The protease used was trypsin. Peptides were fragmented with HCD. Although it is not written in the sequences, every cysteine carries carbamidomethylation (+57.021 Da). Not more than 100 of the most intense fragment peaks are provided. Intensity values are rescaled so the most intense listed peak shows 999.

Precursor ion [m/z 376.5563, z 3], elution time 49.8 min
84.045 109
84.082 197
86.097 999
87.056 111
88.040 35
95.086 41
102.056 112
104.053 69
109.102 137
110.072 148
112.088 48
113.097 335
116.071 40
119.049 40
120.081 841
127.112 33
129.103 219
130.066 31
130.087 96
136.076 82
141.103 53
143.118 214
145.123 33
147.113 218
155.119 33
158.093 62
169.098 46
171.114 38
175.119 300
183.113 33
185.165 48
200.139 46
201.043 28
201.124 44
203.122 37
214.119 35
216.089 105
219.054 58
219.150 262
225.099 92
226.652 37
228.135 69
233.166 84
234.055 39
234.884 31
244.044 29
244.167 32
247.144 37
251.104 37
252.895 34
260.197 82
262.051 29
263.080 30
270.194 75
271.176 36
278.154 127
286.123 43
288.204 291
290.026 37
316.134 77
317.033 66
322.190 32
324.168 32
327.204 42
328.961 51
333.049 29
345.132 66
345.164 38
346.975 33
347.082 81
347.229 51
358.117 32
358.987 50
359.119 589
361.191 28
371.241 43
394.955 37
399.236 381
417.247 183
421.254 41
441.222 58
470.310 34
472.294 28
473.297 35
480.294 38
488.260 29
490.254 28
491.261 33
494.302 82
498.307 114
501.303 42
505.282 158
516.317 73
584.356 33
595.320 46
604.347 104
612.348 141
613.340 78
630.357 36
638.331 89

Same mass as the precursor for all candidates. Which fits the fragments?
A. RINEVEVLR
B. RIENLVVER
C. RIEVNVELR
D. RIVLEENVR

C fits best. Ion matches (b and y): 5 for A, 3 for B, 9 for C and 2 for D.

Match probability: 0.99
Fragment annotation:
m/z 86.10: L/I immonium
m/z 399.24: b3
m/z 175.12: y1
m/z 288.20: y2
m/z 417.25: y3
m/z 612.35: b5
m/z 498.31: b4
m/z 102.06: E immonium
m/z 87.06: N immonium
m/z 84.05: E-H2O immonium
m/z 270.19: b2
m/z 516.32: y4
m/z 158.09: y1-NH3
m/z 112.09: R-NH3 immonium
m/z 595.32: b5-NH3
m/z 371.24: a3
m/z 480.29: b4-H2O
m/z 271.18: y2-NH3
m/z 630.36: y5
m/z 470.31: a4
m/z 584.36: a5